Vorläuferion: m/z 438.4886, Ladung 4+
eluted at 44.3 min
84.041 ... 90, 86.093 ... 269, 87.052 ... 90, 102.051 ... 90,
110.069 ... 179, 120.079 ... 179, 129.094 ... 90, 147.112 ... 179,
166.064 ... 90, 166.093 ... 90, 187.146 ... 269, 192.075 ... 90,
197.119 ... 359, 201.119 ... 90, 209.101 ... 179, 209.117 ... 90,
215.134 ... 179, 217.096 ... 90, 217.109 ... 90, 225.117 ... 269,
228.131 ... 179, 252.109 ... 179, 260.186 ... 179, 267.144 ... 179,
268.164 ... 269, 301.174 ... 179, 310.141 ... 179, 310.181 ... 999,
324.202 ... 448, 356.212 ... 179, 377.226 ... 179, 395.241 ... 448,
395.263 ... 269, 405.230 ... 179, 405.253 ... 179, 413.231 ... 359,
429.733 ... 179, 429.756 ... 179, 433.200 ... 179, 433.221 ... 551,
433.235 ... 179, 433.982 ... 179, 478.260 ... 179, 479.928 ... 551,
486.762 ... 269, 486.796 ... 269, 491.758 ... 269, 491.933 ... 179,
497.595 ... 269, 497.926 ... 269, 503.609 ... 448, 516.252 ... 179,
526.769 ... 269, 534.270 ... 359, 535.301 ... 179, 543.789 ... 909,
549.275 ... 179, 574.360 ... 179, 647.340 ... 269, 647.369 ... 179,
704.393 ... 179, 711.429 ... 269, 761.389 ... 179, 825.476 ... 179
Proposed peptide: ELAHTINFNHNLSLK
Reliability: firm, 99%
Backbone bonds with an ion: 9 of 14
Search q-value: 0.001
Identified fragments: y1 (147.112); y5 (574.360); y6 (711.429); y6++ (356.212); y7++ (413.231); y8++ (486.762); y9++ (543.789); y12+++ (479.928); y13+++ (503.609); b13+++ (497.926); y8-NH3++ (478.260); b4-H2O (433.221); b5-H2O (534.270); b6-H2O (647.340); b7-H2O (761.389); precursor-H2O++++ (433.982); imm H (110.069); imm F (120.079)

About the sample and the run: The sample: organism: Helicobacter pylori. The protease used was trypsin.